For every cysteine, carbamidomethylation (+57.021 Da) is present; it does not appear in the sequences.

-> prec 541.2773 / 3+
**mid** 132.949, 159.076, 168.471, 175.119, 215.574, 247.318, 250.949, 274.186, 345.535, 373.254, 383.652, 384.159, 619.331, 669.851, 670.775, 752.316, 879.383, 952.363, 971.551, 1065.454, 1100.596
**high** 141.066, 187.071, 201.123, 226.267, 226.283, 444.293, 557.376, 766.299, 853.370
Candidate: ADPTHEGEDLLAVVR - 0.99
Elemental formula: C69H112N20O25 | Theoretical neutral mass: 1620.8107 Da | Matched intensity: 45% | Bonds covered: 11 of 14 | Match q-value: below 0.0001 | From protein: Malic enzyme (CHLRE_06g268750v5, A0A2K3DN65) | Stretches of unproven order: A1-D2, G7-D9
Explained peaks: y4 = 444.29, y5 = 557.38, b2 = 187.07, y9 = 971.55, a2 = 159.08, b9 = 952.36, b10 = 1065.45, y3 = 373.25, y10 = 1100.60, y2 = 274.19, y1 = 175.12, y11(2+) = 619.33, y12(2+) = 669.85

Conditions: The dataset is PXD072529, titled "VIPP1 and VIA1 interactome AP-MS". The study covers Synechocystis sp. PCC 6803 and Chlamydomonas reinhardtii. Recorded for this sample: extract: co-immunoprecipitation eluate, in-gel trypsin digest. The proteins were cleaved with trypsin. The experiment used HCD for fragmentation.